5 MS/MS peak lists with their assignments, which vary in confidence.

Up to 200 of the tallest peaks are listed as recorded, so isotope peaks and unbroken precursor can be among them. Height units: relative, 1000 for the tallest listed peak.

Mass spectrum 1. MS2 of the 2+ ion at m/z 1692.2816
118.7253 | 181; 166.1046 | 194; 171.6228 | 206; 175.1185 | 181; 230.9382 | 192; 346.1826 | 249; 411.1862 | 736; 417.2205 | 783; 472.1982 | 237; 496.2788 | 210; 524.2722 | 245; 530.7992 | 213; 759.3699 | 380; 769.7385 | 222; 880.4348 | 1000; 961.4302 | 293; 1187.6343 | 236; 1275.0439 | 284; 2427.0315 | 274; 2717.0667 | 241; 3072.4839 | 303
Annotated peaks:
mz,ion
175.1185,y1
346.1826,y3
411.1862,b4-NH3
417.2205,y4
524.2722,b5-NH3
759.3699,y7
880.4348,b8-NH3
961.4302,y9
Call: QLADLENLAFVTDGNFDSASSLNSDNLDAGNR (confidence 60%)

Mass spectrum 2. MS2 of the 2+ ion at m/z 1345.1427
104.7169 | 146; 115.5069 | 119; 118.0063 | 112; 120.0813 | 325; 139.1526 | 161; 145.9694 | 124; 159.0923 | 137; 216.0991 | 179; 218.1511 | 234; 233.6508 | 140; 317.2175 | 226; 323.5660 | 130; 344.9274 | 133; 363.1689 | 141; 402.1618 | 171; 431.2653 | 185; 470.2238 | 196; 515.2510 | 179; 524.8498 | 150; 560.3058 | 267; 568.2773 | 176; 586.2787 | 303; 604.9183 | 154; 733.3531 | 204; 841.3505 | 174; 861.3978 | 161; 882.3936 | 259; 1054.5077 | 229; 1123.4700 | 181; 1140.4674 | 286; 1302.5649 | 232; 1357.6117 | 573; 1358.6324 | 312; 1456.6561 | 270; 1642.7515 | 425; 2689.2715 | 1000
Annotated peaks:
mz,ion
120.0813,F immonium
159.0923,W immonium
216.0991,int QS
218.1511,y2
317.2175,y3
431.2653,y4
515.2510,b6
560.3058,y5
568.2773,b7-H2O
586.2787,b7
733.3531,b8
861.3978,b9
1054.5077,y9
1357.6117,y12
1642.7515,y14
2689.2715,precursor
Call: AALDSGAFQSVWVSTDHDEIENVAK (confidence 90%)
Monoisotopic mass: 2688.2667 Da
Mass error: +1.5 ppm
Backbone bonds with an ion: 11 of 24
Protein match: N-acylneuraminate cytidylyltransferase (CMAS, Q8NFW8)

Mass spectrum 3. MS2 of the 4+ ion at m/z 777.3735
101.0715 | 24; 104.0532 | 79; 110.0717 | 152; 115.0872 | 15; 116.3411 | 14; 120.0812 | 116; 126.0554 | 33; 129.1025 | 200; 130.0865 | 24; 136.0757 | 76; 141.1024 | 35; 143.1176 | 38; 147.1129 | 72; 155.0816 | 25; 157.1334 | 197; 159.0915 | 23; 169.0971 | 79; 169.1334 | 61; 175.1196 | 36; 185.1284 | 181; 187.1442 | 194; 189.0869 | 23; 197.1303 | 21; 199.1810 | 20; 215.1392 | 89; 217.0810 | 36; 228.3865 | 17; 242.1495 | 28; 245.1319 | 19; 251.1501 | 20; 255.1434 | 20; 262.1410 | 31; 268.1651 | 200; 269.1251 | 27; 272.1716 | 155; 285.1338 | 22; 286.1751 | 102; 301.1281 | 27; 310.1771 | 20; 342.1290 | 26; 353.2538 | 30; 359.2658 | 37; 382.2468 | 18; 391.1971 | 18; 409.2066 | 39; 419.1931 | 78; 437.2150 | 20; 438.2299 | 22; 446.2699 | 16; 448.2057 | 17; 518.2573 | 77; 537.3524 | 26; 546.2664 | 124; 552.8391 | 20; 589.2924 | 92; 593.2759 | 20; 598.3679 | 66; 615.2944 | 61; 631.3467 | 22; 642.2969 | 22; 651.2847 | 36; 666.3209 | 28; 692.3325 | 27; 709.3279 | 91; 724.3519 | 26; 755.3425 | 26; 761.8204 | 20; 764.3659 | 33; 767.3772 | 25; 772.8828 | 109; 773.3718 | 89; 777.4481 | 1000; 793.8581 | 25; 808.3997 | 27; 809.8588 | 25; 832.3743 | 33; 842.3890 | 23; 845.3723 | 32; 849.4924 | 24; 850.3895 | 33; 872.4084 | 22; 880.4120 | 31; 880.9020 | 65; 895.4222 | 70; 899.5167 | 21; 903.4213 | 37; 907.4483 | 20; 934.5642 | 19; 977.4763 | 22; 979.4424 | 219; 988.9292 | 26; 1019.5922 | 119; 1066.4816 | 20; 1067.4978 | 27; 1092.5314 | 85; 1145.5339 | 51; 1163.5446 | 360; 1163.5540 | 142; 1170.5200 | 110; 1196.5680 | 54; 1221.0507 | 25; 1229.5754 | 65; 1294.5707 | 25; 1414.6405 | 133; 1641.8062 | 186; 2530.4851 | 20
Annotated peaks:
mz,ion
104.0532,M immonium
110.0717,H immonium
120.0812,F immonium
129.1025,y1-H2O
130.0865,y1-NH3
136.0757,Y immonium
147.1129,y1
157.1334,a2
185.1284,b2
262.1410,y2
268.1651,b3-H2O
269.1251,int PGN
286.1751,b3
391.1971,y3-H2O
409.2066,y3
546.2664,y4
709.3279,y5
772.8828,precursor-H2O++++
808.3997,y6
842.3890,y14++
850.3895,b15++
895.4222,y7
903.4213,y23+++
1066.4816,y9
1145.5339,y10-H2O
1163.5446,y10
1294.5707,y11
1414.6405,b25-NH3++
Call: LATLMSTEEGRPHFELMPGNSVYHFDK (confidence 99%)
Monoisotopic mass: 3105.4688 Da
Mass error: -1.3 ppm
Backbone bonds with an ion: 15 of 26
Protein match: Histone-lysine N-methyltransferase SETD7 (SETD7, Q8WTS6)

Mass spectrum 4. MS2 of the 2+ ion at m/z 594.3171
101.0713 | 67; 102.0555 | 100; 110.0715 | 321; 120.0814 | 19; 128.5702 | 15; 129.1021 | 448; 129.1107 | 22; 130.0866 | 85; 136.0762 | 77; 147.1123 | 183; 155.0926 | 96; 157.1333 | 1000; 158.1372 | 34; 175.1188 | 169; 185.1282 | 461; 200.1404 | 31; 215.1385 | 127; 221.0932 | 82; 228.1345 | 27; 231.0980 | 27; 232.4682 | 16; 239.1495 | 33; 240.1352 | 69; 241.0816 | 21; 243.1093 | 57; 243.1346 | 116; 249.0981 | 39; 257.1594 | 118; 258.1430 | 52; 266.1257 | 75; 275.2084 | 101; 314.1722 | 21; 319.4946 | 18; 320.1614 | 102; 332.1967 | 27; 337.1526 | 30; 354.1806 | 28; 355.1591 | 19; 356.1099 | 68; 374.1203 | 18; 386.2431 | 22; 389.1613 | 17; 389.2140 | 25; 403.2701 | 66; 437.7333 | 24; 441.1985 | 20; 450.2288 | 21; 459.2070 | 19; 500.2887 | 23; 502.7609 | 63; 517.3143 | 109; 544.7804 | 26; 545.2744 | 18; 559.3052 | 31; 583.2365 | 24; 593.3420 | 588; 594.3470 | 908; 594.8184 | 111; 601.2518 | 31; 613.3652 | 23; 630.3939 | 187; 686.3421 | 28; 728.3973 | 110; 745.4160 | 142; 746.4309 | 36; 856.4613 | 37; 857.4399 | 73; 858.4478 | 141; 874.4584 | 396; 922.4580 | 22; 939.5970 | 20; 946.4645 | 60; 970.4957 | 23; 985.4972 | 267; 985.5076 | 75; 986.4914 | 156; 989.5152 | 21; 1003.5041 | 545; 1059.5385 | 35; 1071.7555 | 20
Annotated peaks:
mz,ion
101.0713,Q immonium
102.0555,E immonium
129.1021,y1-H2O
130.0866,y1-NH3
147.1123,y1
157.1333,a2
158.1372,a2 iso1
185.1282,b2
200.1404,int LN-CO
215.1385,int LE-CO
228.1345,int LN
243.1093,int NQ
243.1346,int LE
257.1594,int QK
275.2084,y2
314.1722,b3
356.1099,int EED-H2O
374.1203,int EED
386.2431,y3-NH3
403.2701,y3
437.7333,y7++
500.2887,y4-NH3
517.3143,y4
613.3652,y5-NH3
630.3939,y5
728.3973,y6-NH3
745.4160,y6
856.4613,y7-H2O
857.4399,y7-NH3
874.4584,y7
985.4972,y8-H2O
1003.5041,y8
Call: ALEEDLNQKK (confidence 99%)
Monoisotopic mass: 1186.6194 Da
Mass error: +0.2 ppm
Backbone bonds with an ion: 8 of 9
Protein match: Serine/threonine-protein kinase 10 (STK10, O94804)

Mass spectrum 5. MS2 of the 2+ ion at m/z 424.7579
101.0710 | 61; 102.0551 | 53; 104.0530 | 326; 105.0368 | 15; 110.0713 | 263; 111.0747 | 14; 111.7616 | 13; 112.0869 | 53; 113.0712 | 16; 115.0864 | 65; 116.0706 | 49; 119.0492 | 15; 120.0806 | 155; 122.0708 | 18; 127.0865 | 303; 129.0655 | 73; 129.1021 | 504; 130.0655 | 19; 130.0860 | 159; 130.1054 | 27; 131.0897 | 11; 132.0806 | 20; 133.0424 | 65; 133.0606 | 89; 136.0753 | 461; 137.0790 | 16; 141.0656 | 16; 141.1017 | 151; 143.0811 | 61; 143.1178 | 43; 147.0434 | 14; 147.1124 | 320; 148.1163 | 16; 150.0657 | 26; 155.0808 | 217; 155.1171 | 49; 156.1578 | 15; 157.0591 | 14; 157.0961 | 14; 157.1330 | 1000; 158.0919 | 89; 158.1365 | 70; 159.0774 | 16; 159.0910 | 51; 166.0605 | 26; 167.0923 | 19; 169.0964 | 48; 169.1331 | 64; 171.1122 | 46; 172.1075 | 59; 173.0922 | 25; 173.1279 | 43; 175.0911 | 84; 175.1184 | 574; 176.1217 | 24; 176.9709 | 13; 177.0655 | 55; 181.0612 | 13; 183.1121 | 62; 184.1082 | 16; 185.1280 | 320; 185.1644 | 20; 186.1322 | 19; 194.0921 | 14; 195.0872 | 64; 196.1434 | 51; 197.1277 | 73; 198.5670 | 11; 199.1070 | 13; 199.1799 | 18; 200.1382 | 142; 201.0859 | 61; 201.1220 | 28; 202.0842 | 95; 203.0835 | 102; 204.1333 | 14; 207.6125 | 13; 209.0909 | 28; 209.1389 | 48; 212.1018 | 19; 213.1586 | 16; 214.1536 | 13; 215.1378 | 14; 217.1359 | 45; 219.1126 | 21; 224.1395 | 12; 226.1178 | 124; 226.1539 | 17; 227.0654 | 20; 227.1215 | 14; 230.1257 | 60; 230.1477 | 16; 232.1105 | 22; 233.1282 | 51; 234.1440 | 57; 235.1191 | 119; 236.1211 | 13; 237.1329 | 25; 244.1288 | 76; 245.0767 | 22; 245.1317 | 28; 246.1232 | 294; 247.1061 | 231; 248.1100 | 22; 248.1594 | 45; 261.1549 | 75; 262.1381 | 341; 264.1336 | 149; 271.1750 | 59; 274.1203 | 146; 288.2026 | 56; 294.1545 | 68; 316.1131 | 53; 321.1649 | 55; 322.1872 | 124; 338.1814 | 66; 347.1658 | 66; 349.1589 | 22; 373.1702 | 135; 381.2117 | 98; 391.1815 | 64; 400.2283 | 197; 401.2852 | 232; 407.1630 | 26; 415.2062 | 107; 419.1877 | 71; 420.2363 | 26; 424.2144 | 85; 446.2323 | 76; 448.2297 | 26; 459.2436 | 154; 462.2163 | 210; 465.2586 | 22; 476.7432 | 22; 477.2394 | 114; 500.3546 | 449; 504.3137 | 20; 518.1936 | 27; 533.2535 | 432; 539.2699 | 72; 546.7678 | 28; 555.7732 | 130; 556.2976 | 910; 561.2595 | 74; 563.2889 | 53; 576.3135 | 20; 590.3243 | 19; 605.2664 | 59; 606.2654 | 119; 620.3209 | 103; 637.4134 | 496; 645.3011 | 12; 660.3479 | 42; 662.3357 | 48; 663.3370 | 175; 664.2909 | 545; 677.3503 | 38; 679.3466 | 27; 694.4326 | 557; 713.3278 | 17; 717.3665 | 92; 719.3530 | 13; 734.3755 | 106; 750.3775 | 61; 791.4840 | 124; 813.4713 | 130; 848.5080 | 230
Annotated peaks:
mz,ion
110.0713,H immonium
111.0747,H immonium iso1
112.0869,R-NH3 immonium
127.0865,a2
155.0808,b2
158.0919,y1-NH3
175.1184,y1
176.1217,y1 iso1
184.1082,a3
194.0921,b3-H2O
212.1018,b3
271.1750,y2-NH3
288.2026,y2
294.1545,int GHV
321.1649,a4
349.1589,b4
401.2852,y3
420.2363,a5
448.2297,b5
500.3546,y4
637.4134,y5
694.4326,y6
791.4840,y7
848.5080,precursor
Call: GPGHVLLR (confidence 99%)
Monoisotopic mass: 847.5028 Da
Mass error: -1.9 ppm
Backbone bonds with an ion: 7 of 7
Protein match: Protein mono-ADP-ribosyltransferase PARP10 (PARP10, Q53GL7)

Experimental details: The biological material was derived from Homo sapiens. The digest was prepared with trypsin. The peptides were measured on Q Exactive. These are deconvoluted peaks, so an ion of higher charge, the precursor included, can appear at its 1+ m/z.